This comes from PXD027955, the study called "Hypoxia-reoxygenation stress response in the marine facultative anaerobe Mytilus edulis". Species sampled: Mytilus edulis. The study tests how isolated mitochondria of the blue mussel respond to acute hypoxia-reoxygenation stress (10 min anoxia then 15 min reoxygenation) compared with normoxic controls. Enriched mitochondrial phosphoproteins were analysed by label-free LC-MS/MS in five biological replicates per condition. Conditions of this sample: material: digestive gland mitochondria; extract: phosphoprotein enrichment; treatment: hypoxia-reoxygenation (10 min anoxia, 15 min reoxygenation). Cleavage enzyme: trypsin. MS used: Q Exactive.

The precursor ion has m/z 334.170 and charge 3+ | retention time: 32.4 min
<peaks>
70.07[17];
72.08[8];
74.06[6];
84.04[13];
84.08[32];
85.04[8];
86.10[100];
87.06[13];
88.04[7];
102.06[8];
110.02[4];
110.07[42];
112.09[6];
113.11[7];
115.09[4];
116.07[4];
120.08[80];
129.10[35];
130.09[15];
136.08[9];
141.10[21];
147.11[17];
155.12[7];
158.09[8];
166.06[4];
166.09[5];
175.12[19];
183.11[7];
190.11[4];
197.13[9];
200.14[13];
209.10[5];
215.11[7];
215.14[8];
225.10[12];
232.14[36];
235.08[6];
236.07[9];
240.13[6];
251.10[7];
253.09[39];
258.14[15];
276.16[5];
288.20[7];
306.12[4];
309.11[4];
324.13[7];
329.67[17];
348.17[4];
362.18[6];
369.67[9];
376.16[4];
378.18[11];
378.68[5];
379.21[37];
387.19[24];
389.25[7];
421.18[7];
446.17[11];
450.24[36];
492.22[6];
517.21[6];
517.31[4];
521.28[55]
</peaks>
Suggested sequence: NIDHAAFGR
Conf.: 99%
Modified residues: none | Chemical formula: C43H65N15O13 | Theoretical neutral mass: 999.4886 Da | Cleavages seen: 7 of 8 | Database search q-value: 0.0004 | Protein's organism: Mytilus edulis | Neutral mass: 999.488 Da
Assigned peaks:
<peaks>
70.07[17] (?);
72.08[8] (?);
74.06[6] (?);
84.04[13] (?);
84.08[32] (?);
85.04[8] (?);
86.10[100] (immonium L/I);
87.06[13] (a1);
88.04[7] (immonium D);
102.06[8] (?);
110.02[4] (?);
110.07[42] (immonium H);
112.09[6] (immonium R-NH3);
113.11[7] (?);
115.09[4] (?);
116.07[4] (?);
120.08[80] (immonium F);
129.10[35] (?);
130.09[15] (?);
136.08[9] (?);
141.10[21] (?);
147.11[17] (?);
155.12[7] (?);
158.09[8] (y1-NH3);
166.06[4] (?);
166.09[5] (?);
175.12[19] (y1);
183.11[7] (?);
190.11[4] (y3 2+);
197.13[9] (?);
200.14[13] (a2);
209.10[5] (HA internal);
215.11[7] (y2-NH3);
215.14[8] (?);
225.10[12] (DH-CO internal);
232.14[36] (y2);
235.08[6] (?);
236.07[9] (?);
240.13[6] (?);
251.10[7] (?);
253.09[39] (DH internal);
258.14[15] (?);
276.16[5] (?);
288.20[7] (?);
306.12[4] (?);
309.11[4] (?);
324.13[7] (DHA internal);
329.67[17] (y6 2+);
348.17[4] (?);
362.18[6] (y3-NH3);
369.67[9] (?);
376.16[4] (?);
378.18[11] (y7-H2O 2+);
378.68[5] (y7-NH3 2+);
379.21[37] (y3);
387.19[24] (y7 2+);
389.25[7] (?);
421.18[7] (?);
446.17[11] (?);
450.24[36] (y4);
492.22[6] (?);
517.21[6] (?);
517.31[4] (?);
521.28[55] (y5)
</peaks>